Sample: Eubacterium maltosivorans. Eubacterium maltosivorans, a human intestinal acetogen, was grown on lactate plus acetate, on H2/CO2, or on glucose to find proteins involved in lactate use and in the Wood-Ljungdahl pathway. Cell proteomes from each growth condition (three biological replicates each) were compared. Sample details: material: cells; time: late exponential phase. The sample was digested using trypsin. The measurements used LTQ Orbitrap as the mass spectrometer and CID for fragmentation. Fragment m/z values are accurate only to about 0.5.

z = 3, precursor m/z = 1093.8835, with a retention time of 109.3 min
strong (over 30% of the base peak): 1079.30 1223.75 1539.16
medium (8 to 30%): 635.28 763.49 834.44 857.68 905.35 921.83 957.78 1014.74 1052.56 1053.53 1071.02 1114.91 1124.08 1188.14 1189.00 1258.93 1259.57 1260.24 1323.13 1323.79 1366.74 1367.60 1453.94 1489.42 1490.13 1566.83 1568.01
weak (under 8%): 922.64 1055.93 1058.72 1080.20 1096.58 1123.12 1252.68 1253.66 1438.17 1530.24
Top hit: KALEKAGLTIDDMDLVEANEAFAAQSC[+71.0371]AVGK
Probability: 0.90
PTMs: propionamide on C27 | Elemental formula: C140H231N37O49S2 | Calculated monoisotopic mass: 3278.6163 Da | Mass error: +3.8 ppm | Bond coverage: 13 of 30 | Source protein: Acetyl-CoA acetyltransferase (CPZ25_015195, A0A4V1GMA6) | Protein positions: 299-329 | Taxon: Eubacterium maltosivorans | Neutral mass: 3278.629 Da | Order taken from the database: K1-V16, S26-C27, G30-K31
Marked peaks: b29^2+ (1539.16), b23^2+ (1223.75), b20^2+ (1079.30), y10 (1052.56), b22^2+ (1188.14), y9 (905.35), y13 or b26^2+ (1366.74), y8 (834.44), y15 (1566.83), b21^2+ (1114.91), b18^2+ (957.78), b16^2+ (857.68), y10 isotope (1053.53), b19^2+ (1014.74), b17^2+ (921.83), b24^2+ (1259.57), b28^2+ (1489.42), y6 (635.28), b27^2+ (1453.94), y7 (763.49), y15 isotope (1568.01), b25^2+ (1323.13), y12 (1252.68), y12 isotope (1253.66)